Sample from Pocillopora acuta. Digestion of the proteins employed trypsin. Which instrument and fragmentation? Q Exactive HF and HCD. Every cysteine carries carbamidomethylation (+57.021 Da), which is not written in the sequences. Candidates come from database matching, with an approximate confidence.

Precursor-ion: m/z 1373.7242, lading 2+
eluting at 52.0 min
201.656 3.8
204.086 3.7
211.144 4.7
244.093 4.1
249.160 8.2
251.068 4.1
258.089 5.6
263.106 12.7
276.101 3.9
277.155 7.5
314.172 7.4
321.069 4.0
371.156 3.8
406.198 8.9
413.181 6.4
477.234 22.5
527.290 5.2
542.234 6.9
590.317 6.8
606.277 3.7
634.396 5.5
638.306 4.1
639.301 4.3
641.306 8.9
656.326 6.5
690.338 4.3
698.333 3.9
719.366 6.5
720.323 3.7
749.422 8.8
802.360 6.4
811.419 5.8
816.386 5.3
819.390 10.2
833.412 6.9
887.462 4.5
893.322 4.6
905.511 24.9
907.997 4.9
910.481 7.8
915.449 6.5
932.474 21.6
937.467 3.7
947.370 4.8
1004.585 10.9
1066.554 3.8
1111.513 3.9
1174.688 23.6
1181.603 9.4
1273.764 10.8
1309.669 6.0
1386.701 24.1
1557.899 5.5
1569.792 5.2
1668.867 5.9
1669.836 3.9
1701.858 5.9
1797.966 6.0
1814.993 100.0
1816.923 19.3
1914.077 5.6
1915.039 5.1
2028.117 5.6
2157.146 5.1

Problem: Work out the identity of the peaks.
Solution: [(634.40, "y5"), (749.42, "y6"), (905.51, "y8"), (1004.59, "y9"), (1174.69, "y11"), (1273.76, "y12"), (1557.90, "y15"), (1814.99, "y17"), (908.00, "y17²⁺"), (1914.08, "y18"), (2028.12, "y19"), (2157.15, "y20"), (277.16, "b2"), (406.20, "b3"), (477.23, "b4"), (590.32, "b5"), (719.37, "b6"), (833.41, "b7"), (932.47, "b8"), (1797.97, "y17-NH3"), (816.39, "b7-NH3"), (915.45, "b8-NH3"), (249.16, "a2"), (244.09, "internal-EN"), (314.17, "internal-IEA"), (641.31, "internal-PCGNIV")]

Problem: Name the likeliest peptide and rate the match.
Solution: YIEAIENVPCGNIVGLVGVDQFLVK
Match confidence: 99%
Next best: n/a